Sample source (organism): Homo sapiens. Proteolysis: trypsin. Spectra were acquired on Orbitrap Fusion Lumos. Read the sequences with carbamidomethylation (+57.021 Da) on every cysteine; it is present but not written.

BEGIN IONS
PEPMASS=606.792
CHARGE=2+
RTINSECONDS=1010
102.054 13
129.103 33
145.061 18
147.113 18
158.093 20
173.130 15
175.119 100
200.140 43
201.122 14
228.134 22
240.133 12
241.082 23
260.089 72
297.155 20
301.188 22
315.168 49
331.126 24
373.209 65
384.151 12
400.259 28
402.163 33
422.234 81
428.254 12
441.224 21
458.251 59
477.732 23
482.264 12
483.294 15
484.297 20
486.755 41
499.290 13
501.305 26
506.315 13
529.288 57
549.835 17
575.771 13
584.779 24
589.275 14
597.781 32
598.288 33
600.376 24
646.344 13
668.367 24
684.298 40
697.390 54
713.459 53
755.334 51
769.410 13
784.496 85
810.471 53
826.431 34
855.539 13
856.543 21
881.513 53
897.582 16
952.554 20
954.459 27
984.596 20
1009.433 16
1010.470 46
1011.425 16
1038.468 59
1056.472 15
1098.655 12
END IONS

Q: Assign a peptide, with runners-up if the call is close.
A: (pyro)-QEEGTRAPWR [99%]

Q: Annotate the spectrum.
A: {"102.05": "imm E", "158.09": "y1-NH3", "175.12": "y1", "241.08": "b2", "422.23": "y7^2", "441.22": "y3-NH3", "458.25": "y3", "486.76": "y8^2", "529.29": "y4", "597.78": "precursor-H2O^2", "598.29": "precursor-H2O^2 iso1", "668.37": "y5-NH3", "684.30": "b6", "755.33": "b7", "769.41": "y6-NH3", "826.43": "y7-NH3", "1010.47": "a9", "1038.47": "b9"}
Apparently also in the isolation window: LSNLALVKPEK, 2+, precursor 606.37. Ions: y1 147.11, b2 201.12, b3 315.17, y3 373.21, b4 428.25, b5 499.29, y4 501.31, y5 600.38, y6 713.46, y7 784.50, y8 897.58, y10 1098.66